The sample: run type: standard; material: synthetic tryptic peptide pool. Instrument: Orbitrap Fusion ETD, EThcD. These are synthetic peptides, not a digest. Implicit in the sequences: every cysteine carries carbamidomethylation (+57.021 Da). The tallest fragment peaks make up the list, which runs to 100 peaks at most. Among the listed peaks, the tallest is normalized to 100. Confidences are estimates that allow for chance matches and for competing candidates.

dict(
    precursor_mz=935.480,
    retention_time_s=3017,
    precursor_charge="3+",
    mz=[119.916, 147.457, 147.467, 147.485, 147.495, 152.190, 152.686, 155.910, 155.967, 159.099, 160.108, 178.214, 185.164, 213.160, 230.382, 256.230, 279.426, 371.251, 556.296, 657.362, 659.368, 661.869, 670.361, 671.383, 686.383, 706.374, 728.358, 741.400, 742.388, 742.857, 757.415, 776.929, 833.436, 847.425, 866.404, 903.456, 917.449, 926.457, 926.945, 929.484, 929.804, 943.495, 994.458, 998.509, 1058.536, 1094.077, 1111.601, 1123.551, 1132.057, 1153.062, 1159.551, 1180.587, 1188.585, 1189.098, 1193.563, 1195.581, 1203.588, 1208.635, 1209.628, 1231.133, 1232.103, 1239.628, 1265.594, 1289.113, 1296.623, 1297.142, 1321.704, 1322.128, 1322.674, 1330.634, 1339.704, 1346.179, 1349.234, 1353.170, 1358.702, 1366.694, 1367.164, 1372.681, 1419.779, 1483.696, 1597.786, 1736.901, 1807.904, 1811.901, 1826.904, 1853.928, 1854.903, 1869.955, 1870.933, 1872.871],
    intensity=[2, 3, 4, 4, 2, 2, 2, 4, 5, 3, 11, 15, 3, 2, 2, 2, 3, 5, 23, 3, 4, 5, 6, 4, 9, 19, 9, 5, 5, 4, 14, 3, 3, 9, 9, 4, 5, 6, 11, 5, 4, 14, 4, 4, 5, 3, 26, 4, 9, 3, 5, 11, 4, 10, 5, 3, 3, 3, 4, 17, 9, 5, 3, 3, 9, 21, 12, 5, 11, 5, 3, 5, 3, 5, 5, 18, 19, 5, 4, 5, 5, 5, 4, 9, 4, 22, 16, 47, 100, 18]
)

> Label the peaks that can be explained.
686.383: y6, 757.415: y7, 943.495: y8, 1111.601: y10, 556.296: y10(2+), 1321.704: y12, 1058.536: y19(2+), 1132.057: y20(2+), 1188.585: y21(2+), 1296.623: y23(2+), 1353.170: y24(2+), 159.099: z1, 371.251: z3, 670.361: z6, 741.400: z7, 998.509: z9, 1208.635: z11, 1180.587: z21(2+), 1231.133: z22(2+), 213.160: b2, 1483.696: b13, 847.425: b15(2+), 706.374: c6, 866.404: c7, 994.458: c8, 1193.563: c10, 1330.634: c11, 1597.786: c14, 1807.904: c16, 926.457: y8-NH3, 1123.551: y20-NH3(2+), 185.164: a2, 929.484: precursor-H2O(3+), 929.804: precursor-NH3(3+), 1209.628: z11+i

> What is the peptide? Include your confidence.
#1 VLDTLM[Oxidation]CQQAHGLPLPAWASPDVLR	very high